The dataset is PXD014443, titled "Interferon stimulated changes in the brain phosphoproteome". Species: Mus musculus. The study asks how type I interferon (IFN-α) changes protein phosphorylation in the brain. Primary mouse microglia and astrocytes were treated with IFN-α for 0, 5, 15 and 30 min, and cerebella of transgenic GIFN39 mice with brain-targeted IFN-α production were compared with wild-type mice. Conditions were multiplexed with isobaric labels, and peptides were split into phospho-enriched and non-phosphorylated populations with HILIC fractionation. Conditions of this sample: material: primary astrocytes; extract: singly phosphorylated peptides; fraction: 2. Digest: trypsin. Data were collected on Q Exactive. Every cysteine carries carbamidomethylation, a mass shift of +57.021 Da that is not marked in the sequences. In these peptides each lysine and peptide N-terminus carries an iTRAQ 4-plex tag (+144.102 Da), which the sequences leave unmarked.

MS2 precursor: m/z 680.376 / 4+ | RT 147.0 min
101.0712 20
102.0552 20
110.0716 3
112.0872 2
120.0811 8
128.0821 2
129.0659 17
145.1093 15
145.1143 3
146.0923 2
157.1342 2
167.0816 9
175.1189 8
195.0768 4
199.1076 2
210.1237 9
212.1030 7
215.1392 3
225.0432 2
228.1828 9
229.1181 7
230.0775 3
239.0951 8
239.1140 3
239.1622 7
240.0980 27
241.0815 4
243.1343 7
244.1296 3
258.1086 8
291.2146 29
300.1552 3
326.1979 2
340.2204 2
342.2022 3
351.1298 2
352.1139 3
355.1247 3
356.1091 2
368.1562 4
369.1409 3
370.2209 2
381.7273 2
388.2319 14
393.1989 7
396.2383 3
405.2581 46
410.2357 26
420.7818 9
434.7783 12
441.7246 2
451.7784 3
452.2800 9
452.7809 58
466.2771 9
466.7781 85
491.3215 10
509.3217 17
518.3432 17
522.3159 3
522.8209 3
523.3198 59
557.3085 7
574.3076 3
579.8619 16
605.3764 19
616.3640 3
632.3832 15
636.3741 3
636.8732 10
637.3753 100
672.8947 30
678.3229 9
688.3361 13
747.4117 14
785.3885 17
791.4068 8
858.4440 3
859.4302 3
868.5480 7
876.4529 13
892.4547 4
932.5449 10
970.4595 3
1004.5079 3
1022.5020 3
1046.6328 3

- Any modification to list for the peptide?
  Yes, namely oxidation on M4.

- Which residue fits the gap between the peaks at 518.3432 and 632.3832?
  Subtraction gives 114.0400, which matches the residue mass of asparagine (N) (114.0429).

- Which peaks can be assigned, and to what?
  101.0712 [imm. Q]; 102.0552 [imm. E]; 145.1093 [whole tag]; 199.1076 [internal-TP]; 215.1392 [internal-LE-CO]; 229.1181 [internal-LD]; 230.0775 [internal-DN]; 240.0980 [internal-EQ-H2O]; 243.1343 [internal-LE]; 258.1086 [internal-EQ]; 291.2146 [y1]; 300.1552 [internal-LDA]; 342.2022 [internal-ILD]; 381.7273 [b4++]; 388.2319 [y2-NH3]; 405.2581 [y2]; 410.2357 [b5++]; 466.7781 [b6++]; 518.3432 [y3]; 523.3198 [b7++]; 579.8619 [b8++]; 632.3832 [y4]; 637.3753 [b9++]; 672.8947 [b10++]; 747.4117 [y5]; 858.4440 [y6-H2O]; 859.4302 [y6-NH3]; 868.5480 [b6-CH4SO]; 876.4529 [y6]; 932.5449 [b6]; 1004.5079 [y7]

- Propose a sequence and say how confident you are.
  KTPM[Oxidation]GIILDALEQQEDNINK (confident)